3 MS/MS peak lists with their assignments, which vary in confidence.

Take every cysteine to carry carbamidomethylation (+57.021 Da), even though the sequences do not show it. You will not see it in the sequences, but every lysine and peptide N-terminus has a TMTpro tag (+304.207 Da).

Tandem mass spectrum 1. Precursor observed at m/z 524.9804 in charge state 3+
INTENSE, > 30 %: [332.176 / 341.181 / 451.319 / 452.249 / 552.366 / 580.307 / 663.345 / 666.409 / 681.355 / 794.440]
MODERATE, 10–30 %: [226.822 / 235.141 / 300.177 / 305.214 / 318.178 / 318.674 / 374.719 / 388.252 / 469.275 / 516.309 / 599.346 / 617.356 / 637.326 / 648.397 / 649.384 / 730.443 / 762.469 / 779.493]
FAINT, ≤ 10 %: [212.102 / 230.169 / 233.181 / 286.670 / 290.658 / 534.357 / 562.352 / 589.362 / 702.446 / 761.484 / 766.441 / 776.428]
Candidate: M(ox)QTIINTK
Est. probability: 0.99
Other candidates: -
PTMs: oxidation on M1; Molecular formula: C56[13C]14H123N13[15N]4O20S
Peak labels:
| m/z | ion |
|---|---|
| 451.32 | y1 |
| 552.37 | y2 |
| 666.41 | y3 |
| 779.49 | y4 |
| 452.25 | b1 |
| 580.31 | b2 |
| 681.36 | b3 |
| 794.44 | b4 |
| 534.36 | y2-H2O |
| 648.40 | y3-H2O |
| 649.38 | y3-NH3 |
| 761.48 | y4-H2O |
| 762.47 | y4-NH3 |
| 516.31 | b2-CH4SO |
| 617.36 | b3-CH4SO |
| 663.35 | b3-H2O |
| 730.44 | b4-CH4SO |
| 776.43 | b4-H2O |
| 766.44 | a4 |
| 305.21 | tag ion |

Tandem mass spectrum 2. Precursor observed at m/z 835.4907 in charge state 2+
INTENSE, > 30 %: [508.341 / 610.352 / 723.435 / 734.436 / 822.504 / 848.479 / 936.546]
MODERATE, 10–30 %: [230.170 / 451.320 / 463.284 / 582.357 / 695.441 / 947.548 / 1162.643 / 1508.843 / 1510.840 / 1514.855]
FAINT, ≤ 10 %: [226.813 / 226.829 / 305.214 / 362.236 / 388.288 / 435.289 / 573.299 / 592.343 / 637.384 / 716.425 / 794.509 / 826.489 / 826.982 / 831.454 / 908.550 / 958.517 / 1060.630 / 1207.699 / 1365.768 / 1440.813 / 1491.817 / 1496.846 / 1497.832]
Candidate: GTFLVNPEGK
Est. probability: 0.99
Other candidates: -
PTMs: only the fixed ones; Molecular formula: C64[13C]14H126N14[15N]4O21
Peak labels:
| m/z | ion |
|---|---|
| 451.32 | y1 |
| 508.34 | y2 |
| 637.38 | y3 |
| 734.44 | y4 |
| 848.48 | y5 |
| 947.55 | y6 |
| 1060.63 | y7 |
| 1207.70 | y8 |
| 362.24 | b1 |
| 463.28 | b2 |
| 610.35 | b3 |
| 723.44 | b4 |
| 822.50 | b5 |
| 936.55 | b6 |
| 1162.64 | b8 |
| 716.43 | y4-H2O |
| 831.45 | y5-NH3 |
| 592.34 | b3-H2O |
| 435.29 | a2 |
| 582.36 | a3 |
| 695.44 | a4 |
| 794.51 | a5 |
| 908.55 | a6 |
| 826.49 | precursor-H2O 2+ |
| 826.98 | precursor-NH3 2+ |
| 305.21 | tag ion |

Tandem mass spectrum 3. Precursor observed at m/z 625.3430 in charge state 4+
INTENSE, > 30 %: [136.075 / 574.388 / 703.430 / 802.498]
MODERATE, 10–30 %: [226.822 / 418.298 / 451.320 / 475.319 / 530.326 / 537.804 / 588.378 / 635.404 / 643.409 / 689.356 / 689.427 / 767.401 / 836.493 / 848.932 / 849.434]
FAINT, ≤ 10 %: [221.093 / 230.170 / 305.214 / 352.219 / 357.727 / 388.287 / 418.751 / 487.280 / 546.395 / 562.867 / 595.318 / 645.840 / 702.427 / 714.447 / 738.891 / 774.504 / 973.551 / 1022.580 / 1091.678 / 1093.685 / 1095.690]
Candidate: IGVEVYGVSTDTHFTHK
Est. probability: 0.65
Other candidates: LGVEVYGVSTDTHFTHK (confidence 0.35)
The sequence fits with Ile and with Leu.
Peak labels (first sequence):
| m/z | ion |
|---|---|
| 451.32 | y1 |
| 588.38 | y2 |
| 689.43 | y3 |
| 836.49 | y4 |
| 418.75 | y4 2+ |
| 973.55 | y5 |
| 487.28 | y5 2+ |
| 537.80 | y6 2+ |
| 595.32 | y7 2+ |
| 645.84 | y8 2+ |
| 689.36 | y9 2+ |
| 738.89 | y10 2+ |
| 767.40 | y11 2+ |
| 848.93 | y12 2+ |
| 418.30 | b1 |
| 475.32 | b2 |
| 574.39 | b3 |
| 703.43 | b4 |
| 802.50 | b5 |
| 1022.58 | b7 |
| 546.40 | a3 |
| 774.50 | a5 |
| 221.09 | int. YG |
| 136.08 | imm(Y) |
| 305.21 | tag ion |
| 849.43 | y12 2+ isotope |

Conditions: Sampled organism(s): Bdellovibrio bacteriovorus HD100. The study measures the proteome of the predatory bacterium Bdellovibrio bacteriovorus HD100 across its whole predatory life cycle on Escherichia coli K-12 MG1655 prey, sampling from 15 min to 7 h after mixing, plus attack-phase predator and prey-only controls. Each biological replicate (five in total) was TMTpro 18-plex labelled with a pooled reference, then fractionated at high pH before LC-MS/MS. The proteins had been digested by trypsin. The spectra were recorded on Orbitrap Fusion Lumos.